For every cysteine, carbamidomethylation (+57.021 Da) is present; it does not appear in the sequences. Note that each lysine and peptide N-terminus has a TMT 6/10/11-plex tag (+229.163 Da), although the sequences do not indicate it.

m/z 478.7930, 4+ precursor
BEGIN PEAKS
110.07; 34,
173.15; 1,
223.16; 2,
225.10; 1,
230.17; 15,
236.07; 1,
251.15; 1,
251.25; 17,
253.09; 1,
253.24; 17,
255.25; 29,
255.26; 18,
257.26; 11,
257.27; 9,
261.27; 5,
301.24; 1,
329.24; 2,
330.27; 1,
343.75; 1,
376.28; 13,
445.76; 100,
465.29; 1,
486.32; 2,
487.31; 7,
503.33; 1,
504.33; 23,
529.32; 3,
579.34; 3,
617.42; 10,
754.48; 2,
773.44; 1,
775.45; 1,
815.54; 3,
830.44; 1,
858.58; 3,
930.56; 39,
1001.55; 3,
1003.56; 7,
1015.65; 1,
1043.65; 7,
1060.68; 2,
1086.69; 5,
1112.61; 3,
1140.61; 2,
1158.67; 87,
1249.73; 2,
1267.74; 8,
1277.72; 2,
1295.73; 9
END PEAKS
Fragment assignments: 376.28 -> y1; 504.33 -> y2; 617.42 -> y3; 754.48 -> y4; 329.24 -> b1; 343.75 -> b2²⁺; 815.54 -> b3; 930.56 -> b4; 1043.65 -> b5; 1158.67 -> b6; 1295.73 -> b7; 486.32 -> y2-H2O; 487.31 -> y2-NH3; 1277.72 -> b7-H2O; 301.24 -> a1; 1015.65 -> a5; 1267.74 -> a7; 223.16 -> internal HL-CO; 225.10 -> internal DH-CO; 251.15 -> internal HL; 253.09 -> internal DH; 110.07 -> Imm-H; 230.17 -> whole tag
Likeliest peptide: VKEDLDHLQK, near certain
Modifications: only the fixed ones
Chemical formula: C77[13C]12H149N18[15N]3O24
Explained intensity: 52%
Order not fixed by the main ion series: none

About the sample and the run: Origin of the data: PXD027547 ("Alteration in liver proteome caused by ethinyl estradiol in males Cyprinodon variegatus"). Species sampled: Cyprinodon variegatus. Experimental condition: run type: fraction series; material: liver; sex: male; TMT mix: 5 ethinyl estradiol 100 ng/L pools and 5 solvent control (DMSO) pools; time: 7 days exposure. Digestion was done with trypsin. Data acquired on LTQ Orbitrap Elite.